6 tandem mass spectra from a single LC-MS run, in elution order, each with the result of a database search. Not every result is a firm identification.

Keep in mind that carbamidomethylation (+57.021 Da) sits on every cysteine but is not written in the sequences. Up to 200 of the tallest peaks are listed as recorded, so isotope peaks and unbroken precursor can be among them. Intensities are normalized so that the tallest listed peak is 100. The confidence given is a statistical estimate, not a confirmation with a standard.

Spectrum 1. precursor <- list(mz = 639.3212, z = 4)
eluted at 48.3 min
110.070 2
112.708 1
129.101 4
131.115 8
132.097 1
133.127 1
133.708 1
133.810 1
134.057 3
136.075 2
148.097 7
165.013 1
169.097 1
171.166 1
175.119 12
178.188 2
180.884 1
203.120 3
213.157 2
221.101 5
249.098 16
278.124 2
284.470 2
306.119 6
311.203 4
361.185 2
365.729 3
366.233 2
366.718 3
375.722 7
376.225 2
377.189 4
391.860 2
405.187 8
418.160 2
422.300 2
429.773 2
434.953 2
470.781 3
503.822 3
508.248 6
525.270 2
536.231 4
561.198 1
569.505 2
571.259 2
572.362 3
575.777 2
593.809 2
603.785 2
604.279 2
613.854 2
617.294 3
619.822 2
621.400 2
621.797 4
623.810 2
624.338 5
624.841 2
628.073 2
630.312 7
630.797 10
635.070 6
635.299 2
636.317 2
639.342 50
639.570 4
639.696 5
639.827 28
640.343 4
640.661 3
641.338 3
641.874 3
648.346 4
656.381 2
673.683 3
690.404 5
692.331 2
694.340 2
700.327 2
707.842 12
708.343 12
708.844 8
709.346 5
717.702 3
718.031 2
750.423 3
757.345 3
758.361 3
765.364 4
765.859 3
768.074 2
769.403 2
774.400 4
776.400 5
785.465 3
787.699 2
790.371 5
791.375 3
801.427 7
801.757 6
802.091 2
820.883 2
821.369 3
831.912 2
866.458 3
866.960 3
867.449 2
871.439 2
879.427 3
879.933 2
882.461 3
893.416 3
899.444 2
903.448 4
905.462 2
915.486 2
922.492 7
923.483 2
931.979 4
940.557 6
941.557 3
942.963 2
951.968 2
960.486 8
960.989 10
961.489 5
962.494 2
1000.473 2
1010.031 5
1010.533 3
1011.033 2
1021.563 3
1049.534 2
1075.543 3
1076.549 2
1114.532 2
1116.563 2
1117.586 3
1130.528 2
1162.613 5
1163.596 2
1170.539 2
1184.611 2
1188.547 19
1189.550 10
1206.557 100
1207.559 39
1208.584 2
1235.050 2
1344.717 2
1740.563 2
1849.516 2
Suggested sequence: unidentified
Precursor neutral mass: 2553.256 Da

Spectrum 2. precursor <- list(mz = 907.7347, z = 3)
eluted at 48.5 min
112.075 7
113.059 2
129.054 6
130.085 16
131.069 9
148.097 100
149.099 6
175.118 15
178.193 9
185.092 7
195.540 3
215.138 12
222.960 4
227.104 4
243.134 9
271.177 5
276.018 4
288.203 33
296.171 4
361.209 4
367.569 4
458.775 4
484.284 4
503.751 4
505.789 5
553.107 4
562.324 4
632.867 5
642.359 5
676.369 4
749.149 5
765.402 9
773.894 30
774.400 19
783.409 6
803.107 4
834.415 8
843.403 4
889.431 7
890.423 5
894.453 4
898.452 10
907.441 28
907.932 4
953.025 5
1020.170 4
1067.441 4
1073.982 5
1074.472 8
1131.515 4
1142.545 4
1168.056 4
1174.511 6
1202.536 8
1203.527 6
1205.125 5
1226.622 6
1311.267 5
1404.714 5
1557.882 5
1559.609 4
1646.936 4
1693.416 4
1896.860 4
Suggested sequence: unassigned
Precursor neutral mass: 2720.182 Da

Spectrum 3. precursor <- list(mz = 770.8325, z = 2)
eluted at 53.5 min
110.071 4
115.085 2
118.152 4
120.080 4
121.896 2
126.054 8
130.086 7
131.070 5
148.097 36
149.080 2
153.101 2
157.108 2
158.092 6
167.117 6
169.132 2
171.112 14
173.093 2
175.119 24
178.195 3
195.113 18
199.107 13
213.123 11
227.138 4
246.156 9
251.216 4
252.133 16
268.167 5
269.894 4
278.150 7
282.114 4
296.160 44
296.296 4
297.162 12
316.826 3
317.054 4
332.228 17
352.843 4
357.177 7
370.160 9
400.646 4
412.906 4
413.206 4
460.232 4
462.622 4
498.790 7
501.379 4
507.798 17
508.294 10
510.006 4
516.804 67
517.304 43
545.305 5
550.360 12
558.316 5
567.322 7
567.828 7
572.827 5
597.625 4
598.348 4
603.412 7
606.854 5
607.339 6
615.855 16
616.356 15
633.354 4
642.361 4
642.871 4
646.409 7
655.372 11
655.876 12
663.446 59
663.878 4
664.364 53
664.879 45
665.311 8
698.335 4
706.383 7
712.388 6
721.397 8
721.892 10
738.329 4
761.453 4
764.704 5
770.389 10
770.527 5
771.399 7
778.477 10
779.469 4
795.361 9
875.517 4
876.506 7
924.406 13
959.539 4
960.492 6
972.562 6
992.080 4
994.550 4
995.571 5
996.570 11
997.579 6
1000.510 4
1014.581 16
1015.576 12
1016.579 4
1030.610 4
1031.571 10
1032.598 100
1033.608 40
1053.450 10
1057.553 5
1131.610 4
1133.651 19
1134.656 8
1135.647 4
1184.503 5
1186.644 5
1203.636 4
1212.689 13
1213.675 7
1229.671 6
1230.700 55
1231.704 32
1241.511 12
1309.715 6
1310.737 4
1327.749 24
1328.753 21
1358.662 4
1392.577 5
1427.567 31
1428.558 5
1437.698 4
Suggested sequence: no reliable match
Precursor neutral mass: 1539.650 Da

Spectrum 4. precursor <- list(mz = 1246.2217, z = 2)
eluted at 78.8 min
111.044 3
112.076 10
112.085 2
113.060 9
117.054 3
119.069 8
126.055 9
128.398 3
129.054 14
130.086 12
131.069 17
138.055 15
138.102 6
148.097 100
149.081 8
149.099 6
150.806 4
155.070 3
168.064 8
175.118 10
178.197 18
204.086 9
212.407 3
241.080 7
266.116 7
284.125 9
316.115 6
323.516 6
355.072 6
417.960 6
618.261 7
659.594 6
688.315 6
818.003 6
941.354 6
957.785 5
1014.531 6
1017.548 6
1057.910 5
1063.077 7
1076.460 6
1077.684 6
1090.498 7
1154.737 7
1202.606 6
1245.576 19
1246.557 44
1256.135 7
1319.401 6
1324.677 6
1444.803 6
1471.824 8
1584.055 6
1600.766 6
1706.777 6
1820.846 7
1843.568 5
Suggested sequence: unassigned
Precursor neutral mass: 2490.429 Da

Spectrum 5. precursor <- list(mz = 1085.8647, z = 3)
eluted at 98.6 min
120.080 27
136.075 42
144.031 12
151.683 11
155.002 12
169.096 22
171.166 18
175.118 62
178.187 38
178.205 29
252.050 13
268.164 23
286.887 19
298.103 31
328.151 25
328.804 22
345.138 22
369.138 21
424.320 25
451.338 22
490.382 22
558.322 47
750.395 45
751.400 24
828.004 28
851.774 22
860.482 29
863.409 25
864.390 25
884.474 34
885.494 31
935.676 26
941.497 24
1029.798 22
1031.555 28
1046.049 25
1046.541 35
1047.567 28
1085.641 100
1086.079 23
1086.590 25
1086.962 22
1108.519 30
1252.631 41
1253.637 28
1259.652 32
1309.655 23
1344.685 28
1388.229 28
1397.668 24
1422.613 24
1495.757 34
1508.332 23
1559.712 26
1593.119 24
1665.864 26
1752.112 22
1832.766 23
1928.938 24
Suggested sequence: unassigned
Precursor neutral mass: 3254.572 Da

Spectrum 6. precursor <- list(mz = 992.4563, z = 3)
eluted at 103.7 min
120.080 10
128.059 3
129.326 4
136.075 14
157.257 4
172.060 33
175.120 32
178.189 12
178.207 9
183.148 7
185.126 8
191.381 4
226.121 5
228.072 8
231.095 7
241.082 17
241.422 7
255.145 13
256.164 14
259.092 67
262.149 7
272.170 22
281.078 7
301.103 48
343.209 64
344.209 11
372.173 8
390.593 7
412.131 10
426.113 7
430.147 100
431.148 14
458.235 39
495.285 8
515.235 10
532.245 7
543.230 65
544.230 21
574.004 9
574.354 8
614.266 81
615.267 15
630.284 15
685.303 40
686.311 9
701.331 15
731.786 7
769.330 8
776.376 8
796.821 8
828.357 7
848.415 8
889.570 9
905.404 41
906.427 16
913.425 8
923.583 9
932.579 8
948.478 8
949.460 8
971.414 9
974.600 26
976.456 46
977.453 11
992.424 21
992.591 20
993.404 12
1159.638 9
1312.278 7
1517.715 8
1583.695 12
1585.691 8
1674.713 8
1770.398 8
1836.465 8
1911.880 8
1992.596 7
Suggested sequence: none found
Precursor neutral mass: 2974.347 Da

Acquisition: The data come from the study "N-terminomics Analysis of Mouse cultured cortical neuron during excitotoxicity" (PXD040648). Species of origin: Mus musculus. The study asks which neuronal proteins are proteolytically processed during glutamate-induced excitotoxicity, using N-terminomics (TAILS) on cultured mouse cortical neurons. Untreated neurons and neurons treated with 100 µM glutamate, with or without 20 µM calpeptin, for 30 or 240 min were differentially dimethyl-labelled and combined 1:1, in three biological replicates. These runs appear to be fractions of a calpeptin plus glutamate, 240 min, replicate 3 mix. The proteins had been digested by trypsin. Instrument: LTQ Orbitrap, HCD.